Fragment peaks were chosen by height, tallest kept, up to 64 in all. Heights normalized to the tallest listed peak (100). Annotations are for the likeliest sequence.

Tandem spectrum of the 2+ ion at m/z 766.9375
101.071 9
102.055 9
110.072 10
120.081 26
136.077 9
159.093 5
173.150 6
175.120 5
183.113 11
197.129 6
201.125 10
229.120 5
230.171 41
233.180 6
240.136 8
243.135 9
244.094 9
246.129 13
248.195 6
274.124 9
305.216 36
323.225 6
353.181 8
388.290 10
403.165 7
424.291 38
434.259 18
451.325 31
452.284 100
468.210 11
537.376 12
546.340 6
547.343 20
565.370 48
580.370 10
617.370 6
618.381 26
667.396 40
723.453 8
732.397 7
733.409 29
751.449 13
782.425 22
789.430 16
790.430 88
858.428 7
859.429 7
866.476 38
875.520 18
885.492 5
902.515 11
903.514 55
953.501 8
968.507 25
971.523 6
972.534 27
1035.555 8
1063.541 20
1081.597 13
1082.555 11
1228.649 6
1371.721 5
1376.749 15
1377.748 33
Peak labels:
- immonium E, 102.055
- immonium F, 120.081
- immonium W, 159.093
- tag ion, 305.216
- y(1), 451.325
- a(2), 537.376
- b(2), 565.370
- y(2), 580.370
- y(3), 667.396
- a(3), 723.453
- b(3), 751.449
- y(4), 782.425
- b(4), 866.476
- b(5), 953.501
- y(5), 968.507
- b(6), 1082.555
What it could be:
  (+304.21)-IFWDSEK(+304.21), 0.35
  (+304.21)-FIWSDEK(+304.21), 0.20
  (+304.21)-IFWSDEK(+304.21), 0.10

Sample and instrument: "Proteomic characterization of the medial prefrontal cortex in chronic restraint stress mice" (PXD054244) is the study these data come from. Species of origin: Mus musculus. Recorded for this sample: material: medial prefrontal cortex. Cleaved with trypsin. Instrument for these spectra: Orbitrap Fusion Lumos.